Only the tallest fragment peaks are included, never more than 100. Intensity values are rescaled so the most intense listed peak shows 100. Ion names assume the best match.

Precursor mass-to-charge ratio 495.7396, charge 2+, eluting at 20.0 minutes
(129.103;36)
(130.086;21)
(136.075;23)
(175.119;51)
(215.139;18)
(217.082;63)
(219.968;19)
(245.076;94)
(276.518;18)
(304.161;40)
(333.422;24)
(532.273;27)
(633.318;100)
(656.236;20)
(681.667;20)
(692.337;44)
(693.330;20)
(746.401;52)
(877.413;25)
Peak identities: 175.119 -> y1; 215.139 -> internal LT; 217.082 -> a2; 245.076 -> b2; 304.161 -> y2; 532.273 -> y4; 633.318 -> y5; 746.401 -> y6
Assignment: DELTVEER (secure, 99%)
Modified residues: none | Molecular formula: C40H67N11O18 | Error: -1.9 ppm | Matched intensity: 62% | Cleavages seen: 5 of 7 | Measured neutral mass: 989.465 Da

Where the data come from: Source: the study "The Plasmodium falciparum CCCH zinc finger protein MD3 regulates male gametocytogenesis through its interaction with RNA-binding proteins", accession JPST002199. BioID proximity labelling in gametocytes, streptavidin enrichment of biotinylated proteins, then LC-MS/MS proteomics. The sample: organism: Plasmodium falciparum. The digestion used trypsin. Fragmentation used: HCD.